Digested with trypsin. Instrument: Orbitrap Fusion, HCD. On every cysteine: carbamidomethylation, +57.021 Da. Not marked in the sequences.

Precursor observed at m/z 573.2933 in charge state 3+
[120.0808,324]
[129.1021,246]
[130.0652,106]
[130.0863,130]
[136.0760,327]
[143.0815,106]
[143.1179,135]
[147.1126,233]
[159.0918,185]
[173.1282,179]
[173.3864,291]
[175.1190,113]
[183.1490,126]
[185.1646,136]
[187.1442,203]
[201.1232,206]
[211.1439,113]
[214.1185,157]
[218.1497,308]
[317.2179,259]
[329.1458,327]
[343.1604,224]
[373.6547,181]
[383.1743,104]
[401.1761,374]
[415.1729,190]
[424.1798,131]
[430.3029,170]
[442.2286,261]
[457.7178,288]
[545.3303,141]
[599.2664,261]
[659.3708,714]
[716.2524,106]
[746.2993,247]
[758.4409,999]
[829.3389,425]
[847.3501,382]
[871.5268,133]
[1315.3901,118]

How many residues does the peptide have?
Peptide length = 16 residues.

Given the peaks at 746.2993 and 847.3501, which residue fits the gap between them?
A residue mass of 101.0477, that of threonine (T), matches the observed gap of 101.0508.

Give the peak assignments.
758.4409: y7, 659.3708: y6, 829.3389: b8-H2O, 847.3501: b8, 329.1458: internal-VND, 218.1497: y2, 442.2286: internal-LVND, 599.2664: b6, 317.2179: y3, 746.2993: b7, 129.1021: y1-H2O, 147.1126: y1, 343.1604: internal-NDI, 201.1232: y2-NH3, 430.3029: y4, 214.1185: internal-VN, 545.3303: y5, 871.5268: y8, 130.0863: y1-NH3, 183.1490: a2, 211.1439: b2

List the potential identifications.
LPDSEGM(+15.99)TLVNDIVAK
Probability: 98%

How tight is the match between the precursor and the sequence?
The calculated m/z comes out at 573.2941, for an error of -1.4 ppm.

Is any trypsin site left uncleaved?
Zero.

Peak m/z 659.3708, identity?
m/z 659.3708 = y6; the last 6 residues (NDIVAK), charge 1+.